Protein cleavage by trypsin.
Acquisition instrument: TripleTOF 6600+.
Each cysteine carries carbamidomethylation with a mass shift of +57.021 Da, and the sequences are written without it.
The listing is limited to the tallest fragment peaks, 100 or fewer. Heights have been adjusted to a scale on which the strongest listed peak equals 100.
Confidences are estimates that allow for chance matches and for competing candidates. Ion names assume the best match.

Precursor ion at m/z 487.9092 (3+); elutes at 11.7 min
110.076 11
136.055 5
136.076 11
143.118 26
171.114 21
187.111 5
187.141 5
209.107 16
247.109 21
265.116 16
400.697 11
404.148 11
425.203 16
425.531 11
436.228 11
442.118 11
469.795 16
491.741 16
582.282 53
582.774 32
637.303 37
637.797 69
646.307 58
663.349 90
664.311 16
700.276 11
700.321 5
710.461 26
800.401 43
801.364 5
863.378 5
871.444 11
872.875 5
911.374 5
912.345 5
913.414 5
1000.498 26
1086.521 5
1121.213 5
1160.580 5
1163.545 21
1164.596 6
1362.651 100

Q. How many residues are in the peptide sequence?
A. 12 amino acid residues.

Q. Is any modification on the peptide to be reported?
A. Nope.

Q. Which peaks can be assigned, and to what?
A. y5 at 663.35, y6 at 800.40, y7 at 871.44, y7²⁺ at 436.23, y8 at 1000.50, y9 at 1163.55, y9²⁺ at 582.28, y10²⁺ at 646.31, y11 at 1362.65, b2 at 171.11, y8-H2O²⁺ at 491.74, y10-H2O²⁺ at 637.30, y10-NH3²⁺ at 637.80, a2 at 143.12, imm Y at 136.08

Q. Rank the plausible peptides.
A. VAQYEAHPDYIR [confident]

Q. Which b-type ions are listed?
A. b2.